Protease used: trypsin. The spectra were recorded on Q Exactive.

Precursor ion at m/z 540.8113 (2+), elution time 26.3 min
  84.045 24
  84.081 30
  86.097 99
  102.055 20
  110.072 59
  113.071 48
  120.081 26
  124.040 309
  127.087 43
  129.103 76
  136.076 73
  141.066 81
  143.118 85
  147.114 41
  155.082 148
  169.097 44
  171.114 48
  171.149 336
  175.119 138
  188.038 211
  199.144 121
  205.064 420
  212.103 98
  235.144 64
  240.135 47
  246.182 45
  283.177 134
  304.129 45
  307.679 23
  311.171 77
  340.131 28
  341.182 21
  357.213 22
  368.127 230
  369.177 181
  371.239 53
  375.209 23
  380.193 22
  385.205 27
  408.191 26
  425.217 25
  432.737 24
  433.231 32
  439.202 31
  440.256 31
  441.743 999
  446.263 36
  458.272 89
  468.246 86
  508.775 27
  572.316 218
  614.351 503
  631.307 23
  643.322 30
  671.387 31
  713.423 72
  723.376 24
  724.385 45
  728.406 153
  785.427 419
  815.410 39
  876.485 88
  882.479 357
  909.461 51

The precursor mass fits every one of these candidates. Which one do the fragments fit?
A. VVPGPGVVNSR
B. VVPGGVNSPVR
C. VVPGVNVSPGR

VVPGGVNSPVR, listed as B. Series b and y, matched ions: 6 for A, 10 for B and 6 for C.

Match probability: 0.99
Fragment ions:
internal PG-CO	127.087
internal PG	155.082
a_2	171.149
y_1	175.119
b_2	199.144
internal PGG	212.103
internal VPGG	311.171
y_3	371.239
internal PGGVN	425.217
y_9-H2O^2+	432.737
y_9-NH3^2+	433.231
y_9^2+	441.743
y_4	458.272
y_5	572.316
y_6	671.387
y_7	728.406
y_8	785.427
y_9	882.479